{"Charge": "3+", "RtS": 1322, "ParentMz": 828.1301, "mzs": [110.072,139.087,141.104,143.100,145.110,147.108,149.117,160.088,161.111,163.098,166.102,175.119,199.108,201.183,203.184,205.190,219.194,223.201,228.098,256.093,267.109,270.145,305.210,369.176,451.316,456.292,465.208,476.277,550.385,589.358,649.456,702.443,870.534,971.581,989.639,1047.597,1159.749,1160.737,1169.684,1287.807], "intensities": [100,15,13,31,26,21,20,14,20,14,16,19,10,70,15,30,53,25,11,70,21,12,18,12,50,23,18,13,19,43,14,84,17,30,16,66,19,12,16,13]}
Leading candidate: (itraq8)-GGGLLPATPTHEPEGDVVK(itraq8)
Estimated confidence: secure
Close rivals: n/a
Molecular formula: C96[13C]14H180N28[15N]2O34 | Calculated monoisotopic mass: 2481.3689 Da | Share of listed intensity explained: 48% | Backbone bonds with an ion: 10 of 18 | From protein: Inositol 1,4,5-trisphosphate receptor (A0A3Q1GDH2) | Residues: 935-953 | Species: Acanthochromis polyacanthus | Precursor neutral mass: 2481.368 Da
Interpreted peaks: 451.316 = y1 +K(itraq8); 550.385 = y2 +V; 649.456 = y3 +V; 1047.597 = y7; 476.277 = b3 +(itraq8)-GGG; 589.358 = b4 +L; 702.443 = b5 +L; 870.534 = b7 +PA; 971.581 = b8 +T; 1169.684 = b10 +PT; 199.108 = internal TP; 267.109 = internal HE; 270.145 = internal PAT; 465.208 = internal PTHE; 110.072 = imm. H; 305.210 = cleaved tag

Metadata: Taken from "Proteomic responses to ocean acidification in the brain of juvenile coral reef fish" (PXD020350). The sample derives from Acanthochromis polyacanthus. Experimental condition: material: whole brain; time: juvenile, 5 weeks old; extract: protein, tryptic peptides, SCX fractionated; mixed channels: control and elevated CO2 (short-term, long-term, inter-generational) for sensitive and tolerant parental phenotypes. Enzymatic digestion was performed using trypsin. Measured on Q Exactive HF.